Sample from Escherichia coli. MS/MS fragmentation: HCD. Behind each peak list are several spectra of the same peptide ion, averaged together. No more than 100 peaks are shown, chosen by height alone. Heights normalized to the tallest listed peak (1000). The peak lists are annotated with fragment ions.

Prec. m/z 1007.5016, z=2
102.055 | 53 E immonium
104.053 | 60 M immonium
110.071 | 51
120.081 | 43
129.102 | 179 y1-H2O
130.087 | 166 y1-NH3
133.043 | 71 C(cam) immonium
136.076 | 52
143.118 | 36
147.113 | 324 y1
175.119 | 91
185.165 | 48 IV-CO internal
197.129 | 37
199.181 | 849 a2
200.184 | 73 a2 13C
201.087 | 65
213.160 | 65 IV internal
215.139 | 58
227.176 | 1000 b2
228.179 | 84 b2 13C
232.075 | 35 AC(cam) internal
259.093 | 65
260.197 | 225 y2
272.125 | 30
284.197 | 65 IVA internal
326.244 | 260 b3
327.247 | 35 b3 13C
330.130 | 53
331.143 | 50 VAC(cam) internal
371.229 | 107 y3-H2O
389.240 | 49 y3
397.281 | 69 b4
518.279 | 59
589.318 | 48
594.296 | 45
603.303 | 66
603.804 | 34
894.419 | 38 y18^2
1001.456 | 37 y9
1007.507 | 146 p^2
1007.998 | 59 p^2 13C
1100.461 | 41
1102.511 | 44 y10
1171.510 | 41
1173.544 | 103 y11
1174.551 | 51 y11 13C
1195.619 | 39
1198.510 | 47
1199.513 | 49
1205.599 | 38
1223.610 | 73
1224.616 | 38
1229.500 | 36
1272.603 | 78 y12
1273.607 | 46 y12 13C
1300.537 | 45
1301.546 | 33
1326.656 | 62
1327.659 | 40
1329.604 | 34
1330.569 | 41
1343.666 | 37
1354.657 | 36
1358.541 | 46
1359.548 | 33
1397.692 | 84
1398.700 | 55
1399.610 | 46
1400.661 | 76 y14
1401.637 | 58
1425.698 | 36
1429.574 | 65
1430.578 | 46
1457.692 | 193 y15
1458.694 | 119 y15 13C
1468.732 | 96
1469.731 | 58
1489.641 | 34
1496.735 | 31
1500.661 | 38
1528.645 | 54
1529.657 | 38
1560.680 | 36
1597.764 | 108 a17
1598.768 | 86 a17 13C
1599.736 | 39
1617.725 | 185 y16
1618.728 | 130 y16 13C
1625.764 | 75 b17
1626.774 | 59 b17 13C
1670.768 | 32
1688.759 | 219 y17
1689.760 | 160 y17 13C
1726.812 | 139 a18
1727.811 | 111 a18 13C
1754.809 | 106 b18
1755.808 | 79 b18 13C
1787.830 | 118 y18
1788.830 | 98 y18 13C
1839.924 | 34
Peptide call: IIVAC(cam)GGAVATSTMAAEEIK with a sodium ion in place of a proton (+21.982 Da); the site is not settled [0.99]